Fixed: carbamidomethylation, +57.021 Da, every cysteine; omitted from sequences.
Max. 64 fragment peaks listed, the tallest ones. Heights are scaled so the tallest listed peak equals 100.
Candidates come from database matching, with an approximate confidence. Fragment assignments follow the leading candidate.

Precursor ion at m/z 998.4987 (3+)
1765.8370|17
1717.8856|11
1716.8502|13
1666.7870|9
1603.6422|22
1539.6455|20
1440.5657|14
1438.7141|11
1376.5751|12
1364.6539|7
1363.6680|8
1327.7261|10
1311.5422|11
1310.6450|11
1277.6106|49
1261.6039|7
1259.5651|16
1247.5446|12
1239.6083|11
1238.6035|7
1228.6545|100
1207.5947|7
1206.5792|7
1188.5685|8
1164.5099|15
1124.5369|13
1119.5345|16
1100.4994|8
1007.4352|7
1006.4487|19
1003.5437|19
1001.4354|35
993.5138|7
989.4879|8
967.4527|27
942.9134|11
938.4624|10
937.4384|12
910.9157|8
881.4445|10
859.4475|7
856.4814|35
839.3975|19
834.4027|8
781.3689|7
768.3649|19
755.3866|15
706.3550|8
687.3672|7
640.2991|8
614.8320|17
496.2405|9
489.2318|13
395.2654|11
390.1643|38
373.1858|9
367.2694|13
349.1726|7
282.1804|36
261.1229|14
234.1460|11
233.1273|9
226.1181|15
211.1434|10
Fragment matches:
m/z 856.4814: y7
m/z 1003.5437: y8 +F
m/z 1228.6545: y10 +PQ
m/z 614.8320: y10(2+)
m/z 1327.7261: y11 +V
m/z 1716.8502: y14 +PYE
m/z 706.3550: b6
m/z 1006.4487: b9 +GNE
m/z 1119.5345: b10 +I
m/z 1206.5792: b11 +S
m/z 1277.6106: b12 +A
m/z 1666.7870: b15 +PYE
m/z 1765.8370: b16 +V
m/z 373.1858: b7-H2O(2+)
m/z 1188.5685: b11-H2O
m/z 390.1643: internal-PYE
m/z 489.2318: internal-PYEV
Likeliest peptide: HTPQELGNEISAPYEVPQFPIEQIEK
Confidence: 90%
Modified residues: none
Molecular formula: C135H205N33O44
Monoisotopic mass: 2992.4818 Da
Explained intensity: 40%
Cleavages seen: 9 of 25
Neutral mass: 2992.474 Da
Likely also present: LPAIYEM(ox)YPNM(ox)FFDSK [z=2] - b2 211.1434, y2 234.1460, b3 282.1804, y3 349.1726, b4 395.2654, y4 496.2405, b6 687.3672, b7 834.4027, y8 1001.4354, y10 1311.5422, y12 1603.6422

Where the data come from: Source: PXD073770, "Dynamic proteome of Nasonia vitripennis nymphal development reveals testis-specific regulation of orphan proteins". The sample comes from Nasonia vitripennis. The proteins underwent trypsin digestion. Instrument for these spectra: Q Exactive HF.